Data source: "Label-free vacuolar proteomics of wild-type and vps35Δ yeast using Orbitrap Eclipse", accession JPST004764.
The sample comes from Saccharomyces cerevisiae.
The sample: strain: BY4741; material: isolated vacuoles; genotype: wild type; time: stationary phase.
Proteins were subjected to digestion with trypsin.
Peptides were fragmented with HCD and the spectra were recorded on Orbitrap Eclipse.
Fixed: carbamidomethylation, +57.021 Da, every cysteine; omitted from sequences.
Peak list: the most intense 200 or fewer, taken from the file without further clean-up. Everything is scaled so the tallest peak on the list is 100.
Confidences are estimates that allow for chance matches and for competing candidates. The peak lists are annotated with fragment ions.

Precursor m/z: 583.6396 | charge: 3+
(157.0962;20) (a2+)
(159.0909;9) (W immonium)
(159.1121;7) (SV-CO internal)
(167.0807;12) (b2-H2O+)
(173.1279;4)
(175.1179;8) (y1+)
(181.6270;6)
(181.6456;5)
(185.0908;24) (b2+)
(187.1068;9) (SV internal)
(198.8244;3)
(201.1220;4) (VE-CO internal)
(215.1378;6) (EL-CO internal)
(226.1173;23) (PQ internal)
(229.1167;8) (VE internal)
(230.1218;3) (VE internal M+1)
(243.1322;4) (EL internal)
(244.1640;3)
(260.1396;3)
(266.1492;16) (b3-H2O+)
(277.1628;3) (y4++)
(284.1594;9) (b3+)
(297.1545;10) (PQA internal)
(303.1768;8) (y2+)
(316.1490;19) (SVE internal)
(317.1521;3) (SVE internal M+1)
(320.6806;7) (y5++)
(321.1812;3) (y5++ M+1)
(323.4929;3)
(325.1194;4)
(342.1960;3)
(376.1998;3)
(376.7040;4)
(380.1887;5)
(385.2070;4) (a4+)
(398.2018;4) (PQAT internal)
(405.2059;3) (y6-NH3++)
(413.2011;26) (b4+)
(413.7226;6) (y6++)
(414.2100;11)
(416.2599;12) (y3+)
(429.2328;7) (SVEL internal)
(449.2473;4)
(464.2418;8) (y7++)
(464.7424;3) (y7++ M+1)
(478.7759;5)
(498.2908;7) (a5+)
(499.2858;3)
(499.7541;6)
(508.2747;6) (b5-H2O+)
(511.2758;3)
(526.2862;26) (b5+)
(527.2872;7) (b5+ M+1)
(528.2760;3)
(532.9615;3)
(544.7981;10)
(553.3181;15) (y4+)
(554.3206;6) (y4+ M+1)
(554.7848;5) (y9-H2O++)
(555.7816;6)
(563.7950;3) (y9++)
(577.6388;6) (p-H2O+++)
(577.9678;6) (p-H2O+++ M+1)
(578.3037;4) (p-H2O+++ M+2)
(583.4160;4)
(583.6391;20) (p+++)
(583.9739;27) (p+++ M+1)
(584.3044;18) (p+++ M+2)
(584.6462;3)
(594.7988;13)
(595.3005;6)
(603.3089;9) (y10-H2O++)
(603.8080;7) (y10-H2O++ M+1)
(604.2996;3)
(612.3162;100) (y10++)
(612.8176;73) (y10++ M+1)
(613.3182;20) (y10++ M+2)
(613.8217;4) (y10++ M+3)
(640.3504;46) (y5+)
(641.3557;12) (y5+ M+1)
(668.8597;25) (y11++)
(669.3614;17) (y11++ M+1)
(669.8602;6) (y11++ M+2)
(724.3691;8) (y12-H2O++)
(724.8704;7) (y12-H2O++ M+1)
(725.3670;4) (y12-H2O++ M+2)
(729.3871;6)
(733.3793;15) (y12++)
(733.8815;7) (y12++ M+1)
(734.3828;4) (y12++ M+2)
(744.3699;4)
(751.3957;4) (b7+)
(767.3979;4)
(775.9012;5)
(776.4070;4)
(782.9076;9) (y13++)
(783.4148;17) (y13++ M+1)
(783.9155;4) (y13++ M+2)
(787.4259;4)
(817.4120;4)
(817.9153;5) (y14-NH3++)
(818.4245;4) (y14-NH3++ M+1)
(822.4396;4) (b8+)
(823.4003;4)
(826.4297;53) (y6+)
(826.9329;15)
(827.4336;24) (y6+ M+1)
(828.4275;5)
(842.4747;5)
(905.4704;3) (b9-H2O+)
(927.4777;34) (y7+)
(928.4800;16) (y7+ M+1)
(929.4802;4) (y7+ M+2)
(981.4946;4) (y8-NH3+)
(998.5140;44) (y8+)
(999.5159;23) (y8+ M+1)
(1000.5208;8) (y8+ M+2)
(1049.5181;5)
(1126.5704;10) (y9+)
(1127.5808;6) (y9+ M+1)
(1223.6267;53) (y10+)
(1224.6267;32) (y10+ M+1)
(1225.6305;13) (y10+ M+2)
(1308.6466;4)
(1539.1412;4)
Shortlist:
1. PSVELPQATWSHLQR - very high
Modifications: none
Chemical formula: C78H121N23O23
Monoisotopic mass: 1747.9006 Da
Precursor error: -2.1 ppm
Neutral mass: 1747.897 Da